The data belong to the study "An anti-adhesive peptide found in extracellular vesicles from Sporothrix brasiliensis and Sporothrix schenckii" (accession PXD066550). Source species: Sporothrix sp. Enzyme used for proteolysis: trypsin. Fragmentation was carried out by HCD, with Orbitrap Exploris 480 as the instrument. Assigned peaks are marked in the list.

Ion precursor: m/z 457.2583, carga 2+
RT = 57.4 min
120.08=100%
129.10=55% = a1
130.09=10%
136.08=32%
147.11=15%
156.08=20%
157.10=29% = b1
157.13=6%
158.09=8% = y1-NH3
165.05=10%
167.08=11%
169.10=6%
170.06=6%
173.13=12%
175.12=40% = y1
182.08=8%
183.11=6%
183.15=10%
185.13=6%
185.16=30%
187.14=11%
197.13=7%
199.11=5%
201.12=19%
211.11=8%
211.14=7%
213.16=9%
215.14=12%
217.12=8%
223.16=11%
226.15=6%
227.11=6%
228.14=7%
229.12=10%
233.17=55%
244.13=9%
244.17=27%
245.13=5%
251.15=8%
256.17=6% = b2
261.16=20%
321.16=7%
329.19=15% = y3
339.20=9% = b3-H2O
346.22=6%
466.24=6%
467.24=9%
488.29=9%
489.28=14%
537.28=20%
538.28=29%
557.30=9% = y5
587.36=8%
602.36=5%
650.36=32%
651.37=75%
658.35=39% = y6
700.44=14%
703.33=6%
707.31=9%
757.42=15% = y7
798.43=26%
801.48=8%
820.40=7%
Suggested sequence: (carb)-LVTVEGPR, 0.85
Mods: carbamylation on the N-terminus; Chemical formula: C39H68N12O13; Theoretical neutral mass: 912.5029 Da; Precursor error: -0.9 ppm; Matched intensity: 21%; Source protein: 60S ribosomal protein L9B (RPL9B, A0ABP0CZ82); Location: 24-31; Measured neutral mass: 912.502 Da; Residues whose order the peaks leave open: V4-E5, G6-P7